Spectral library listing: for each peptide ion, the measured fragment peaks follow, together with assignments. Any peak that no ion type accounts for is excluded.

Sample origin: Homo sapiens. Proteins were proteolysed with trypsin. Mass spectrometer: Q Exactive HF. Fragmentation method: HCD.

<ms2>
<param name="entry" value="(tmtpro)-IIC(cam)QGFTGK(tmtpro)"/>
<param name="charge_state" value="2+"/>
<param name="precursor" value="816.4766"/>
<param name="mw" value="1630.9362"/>
<Mz>289.097 305.215 346.119 390.304 418.299 451.321 503.388 508.342 531.383 609.390 663.420 691.414 756.459 791.476 807.964 813.481 819.474 876.496 924.514 941.540 995.568 1023.563 1084.543 1101.570 1124.613 1181.633 1214.654</Mz>
<RelativeIntensity>34 379 33 450 999 185 46 359 414 346 70 170 115 55 27 344 188 141 76 100 91 145 34 245 110 47 255</RelativeIntensity>
<label>"internal-C(cam)Q" "whole tag" "internal-C(cam)QG" "a1" "b1" "y1" "a2" "y2" "b2" "y3" "a3" "b3" "y4" "a4" "precursor-NH3^2" "y5" "b4" "b5" "y6-NH3" "y6" "a6" "b6" "y7-NH3" "y7" "b7" "b8" "y8"</label>
</ms2>
Estimated probability: 99%

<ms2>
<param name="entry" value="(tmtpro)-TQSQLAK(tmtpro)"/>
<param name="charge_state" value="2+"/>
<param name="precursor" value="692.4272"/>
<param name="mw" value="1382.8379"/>
<Mz>305.215 344.156 406.262 451.321 522.358 534.321 621.353 635.440 721.419 745.484 749.411 763.500 850.531 862.499 933.534 961.567 978.597</Mz>
<RelativeIntensity>574 155 541 999 944 418 390 297 227 186 742 271 378 870 617 172 250</RelativeIntensity>
<label>"whole tag" "internal-QSQ" "b1" "y1" "y2" "b2" "b3" "y3" "a4" "y4-H2O" "b4" "y4" "y5" "b5" "b6" "y6-NH3" "y6"</label>
</ms2>
Estimated probability: 99%

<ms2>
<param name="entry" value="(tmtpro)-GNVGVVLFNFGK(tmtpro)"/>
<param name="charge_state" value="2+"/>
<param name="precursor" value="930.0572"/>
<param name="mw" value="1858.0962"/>
<Mz>305.215 362.237 448.285 451.321 476.280 508.342 547.354 575.348 632.369 655.411 703.443 731.438 752.430 769.456 802.510 830.508 915.601 916.523 921.547 943.592 1029.608 1062.666 1090.663 1128.680 1204.703 1227.739 1284.770 1351.771</Mz>
<RelativeIntensity>387 237 99 752 562 584 312 505 596 479 372 999 61 440 122 928 67 536 158 656 539 63 254 353 227 54 228 101</RelativeIntensity>
<label>"whole tag" "b1" "a2" "y1" "b2" "y2" "a3" "b3" "b4" "y3" "a5" "b5" "y4-NH3" "y4" "a6" "b6" "a7" "y5" "precursor-NH3^2" "b7" "y6" "a8" "b8" "y7" "b9" "y8" "y9" "b10"</label>
</ms2>
Estimated probability: 99%

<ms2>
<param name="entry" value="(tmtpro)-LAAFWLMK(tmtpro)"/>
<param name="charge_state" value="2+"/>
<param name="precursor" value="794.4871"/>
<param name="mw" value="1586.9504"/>
<Mz>120.081 159.092 305.215 334.155 390.305 405.192 418.299 447.238 451.321 489.336 532.379 560.374 582.362 679.449 695.446 707.443 865.529 881.526 893.524 1006.607 1028.593 1099.635 1137.647 1170.666</Mz>
<RelativeIntensity>88 147 505 45 350 54 999 43 675 664 98 800 699 205 444 839 221 355 455 419 208 148 131 167</RelativeIntensity>
<label>"imm. F" "imm. W" "whole tag" "internal-FW" "a1" "internal-AFW" "b1" "internal-FWL" "y1" "b2" "a3" "b3" "y2" "a4" "y3" "b4" "a5" "y4" "b5" "b6" "y5" "y6" "b7" "y7"</label>
</ms2>
Estimated probability: 99%